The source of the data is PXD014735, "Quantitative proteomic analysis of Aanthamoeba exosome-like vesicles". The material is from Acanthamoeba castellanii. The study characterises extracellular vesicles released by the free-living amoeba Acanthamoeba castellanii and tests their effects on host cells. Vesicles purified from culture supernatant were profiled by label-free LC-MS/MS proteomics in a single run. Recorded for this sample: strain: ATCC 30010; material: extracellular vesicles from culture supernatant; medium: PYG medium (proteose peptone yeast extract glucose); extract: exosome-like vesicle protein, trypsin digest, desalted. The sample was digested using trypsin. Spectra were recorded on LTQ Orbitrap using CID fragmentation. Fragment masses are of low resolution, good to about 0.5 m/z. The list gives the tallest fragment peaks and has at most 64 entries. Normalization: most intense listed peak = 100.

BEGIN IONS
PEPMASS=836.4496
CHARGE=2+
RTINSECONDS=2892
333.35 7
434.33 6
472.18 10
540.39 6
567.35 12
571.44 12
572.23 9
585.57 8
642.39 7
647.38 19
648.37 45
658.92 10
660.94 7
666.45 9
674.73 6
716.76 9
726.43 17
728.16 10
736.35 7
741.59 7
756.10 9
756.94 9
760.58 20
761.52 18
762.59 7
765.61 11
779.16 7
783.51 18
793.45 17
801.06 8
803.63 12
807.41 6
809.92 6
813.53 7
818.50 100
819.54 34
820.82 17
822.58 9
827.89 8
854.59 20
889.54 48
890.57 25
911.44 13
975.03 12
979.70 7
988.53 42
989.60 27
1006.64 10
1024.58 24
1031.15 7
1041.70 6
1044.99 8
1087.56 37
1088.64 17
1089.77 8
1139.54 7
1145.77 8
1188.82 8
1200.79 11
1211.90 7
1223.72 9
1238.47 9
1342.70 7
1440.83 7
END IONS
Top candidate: VIDGSIVVAGIDVDSGR
Chance of being right: 0.99
Modifications: none; Formula: C71H122N20O26; Mass error: +0.4 ppm; Bonds covered: 10 of 16; Protein's organism: Acanthamoeba castellanii; Stretches of unproven order: V1-S5, D14-S15, G16-R17
Peak identities:
m/z 434.33: y4
m/z 648.37: y6
m/z 818.50: y8
m/z 889.54: y9
m/z 988.53: y10
m/z 1087.56: y11
m/z 1200.79: y12
m/z 472.18: b5
m/z 585.57: b6
m/z 783.51: b8
m/z 854.59: b9
m/z 911.44: b10
m/z 1024.58: b11
m/z 1139.54: b12
m/z 1440.83: b15
m/z 567.35: b6-18
m/z 666.45: b7-18
m/z 765.61: b8-18
m/z 1006.64: b11-18
m/z 819.54: y8 iso1
m/z 890.57: y9 iso1
m/z 989.60: y10 iso1
m/z 1088.64: y11 iso1